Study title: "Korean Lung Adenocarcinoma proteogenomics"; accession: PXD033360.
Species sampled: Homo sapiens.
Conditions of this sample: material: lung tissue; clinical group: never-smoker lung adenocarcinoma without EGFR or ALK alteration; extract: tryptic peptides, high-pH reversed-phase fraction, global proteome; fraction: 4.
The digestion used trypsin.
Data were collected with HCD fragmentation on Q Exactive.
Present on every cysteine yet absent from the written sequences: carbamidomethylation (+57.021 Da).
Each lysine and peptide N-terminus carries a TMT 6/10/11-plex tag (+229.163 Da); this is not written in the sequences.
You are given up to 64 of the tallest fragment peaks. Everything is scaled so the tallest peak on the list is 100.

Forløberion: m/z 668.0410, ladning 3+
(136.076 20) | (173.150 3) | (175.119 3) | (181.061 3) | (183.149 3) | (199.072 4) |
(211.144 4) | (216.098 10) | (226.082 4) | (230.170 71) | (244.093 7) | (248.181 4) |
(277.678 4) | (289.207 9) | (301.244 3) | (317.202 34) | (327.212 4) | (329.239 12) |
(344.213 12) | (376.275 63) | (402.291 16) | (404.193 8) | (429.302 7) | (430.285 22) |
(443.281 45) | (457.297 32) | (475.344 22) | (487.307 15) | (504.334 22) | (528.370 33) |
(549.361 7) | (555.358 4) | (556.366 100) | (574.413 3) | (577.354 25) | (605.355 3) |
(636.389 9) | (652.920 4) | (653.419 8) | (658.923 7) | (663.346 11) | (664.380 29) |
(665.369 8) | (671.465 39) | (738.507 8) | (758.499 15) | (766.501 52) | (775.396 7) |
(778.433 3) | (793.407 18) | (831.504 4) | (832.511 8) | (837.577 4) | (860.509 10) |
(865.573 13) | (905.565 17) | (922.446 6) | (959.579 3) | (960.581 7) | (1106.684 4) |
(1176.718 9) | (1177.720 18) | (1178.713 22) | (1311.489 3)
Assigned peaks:
m/z 556.366: b3
m/z 230.170: intact tag
m/z 376.275: y1
m/z 766.501: b5
m/z 443.281: b2
m/z 528.370: a3
m/z 504.334: y2
m/z 793.407: y4
m/z 487.307: y2-NH3
m/z 865.573: b6
m/z 329.239: b1
m/z 216.098: int TN
m/z 636.389: b4-NH3
m/z 653.419: b4
m/z 738.507: a5
m/z 244.093: int NE
m/z 775.396: y4-H2O
m/z 922.446: y5
m/z 226.082: int NE-H2O
m/z 837.577: a6
m/z 211.144: int IP
m/z 301.244: a1
m/z 183.149: int IP-CO
Possible sequences:
* VNIPLVTNEECQK | 99%
Formula: C81[13C]8H150N20[15N]2O27S
Calculated mass: 2001.0971 Da
Intensity explained: 52%
From protein: Plasma kallikrein (KLKB1, P03952)
Organism: Homo sapiens
Stretches of unproven order: T7-N8, E10-C11
Another precursor seems to contribute: SIFSPVVK, charge 2, m/z 667.93; its peaks: b2 430.285, y2 475.344, y3 574.413, b3 577.354, y4 671.465, y5 758.499, b6 860.509, y6 905.565, b7 959.579